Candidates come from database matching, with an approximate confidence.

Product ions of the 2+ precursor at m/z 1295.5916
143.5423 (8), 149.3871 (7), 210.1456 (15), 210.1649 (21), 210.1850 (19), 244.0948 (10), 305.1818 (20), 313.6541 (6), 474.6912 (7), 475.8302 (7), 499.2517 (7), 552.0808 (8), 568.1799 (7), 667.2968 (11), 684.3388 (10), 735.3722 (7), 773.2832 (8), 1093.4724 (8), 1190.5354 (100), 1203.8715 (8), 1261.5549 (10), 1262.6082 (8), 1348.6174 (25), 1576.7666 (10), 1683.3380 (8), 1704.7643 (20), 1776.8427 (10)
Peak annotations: 305.1818 (y3 +SAK), 735.3722 (y7), 1093.4724 (y10 +QDD), 1190.5354 (y11 +P), 1261.5549 (y12 +A), 1348.6174 (y13 +S), 1704.7643 (y16 +ELN), 499.2517 (b5), 684.3388 (b7 +NA), 667.2968 (b7-NH3), 244.0948 (internal DQ)
ID: ALDQANAMAELNSAPQDDMADLSAK (0.90)
PTMs: none; Theoretical neutral mass: 2589.1687 Da; Precursor error: -0.0 ppm; Explained intensity: 59%; Bonds covered: 9 of 24; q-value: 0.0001; Taxon: Bacillus subtilis; Residues whose order the peaks leave open: A1-A5, N6-A7, M8-A9, E10-N12, Q16-D18, M19-L22, S23-K25

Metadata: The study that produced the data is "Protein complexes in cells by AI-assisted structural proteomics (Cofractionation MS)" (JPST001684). The sample is from Bacillus subtilis subsp. subtilis str. 168. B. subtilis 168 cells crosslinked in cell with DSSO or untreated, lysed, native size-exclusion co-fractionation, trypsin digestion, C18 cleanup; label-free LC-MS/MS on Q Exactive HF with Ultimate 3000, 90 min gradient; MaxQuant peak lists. Digested with trypsin.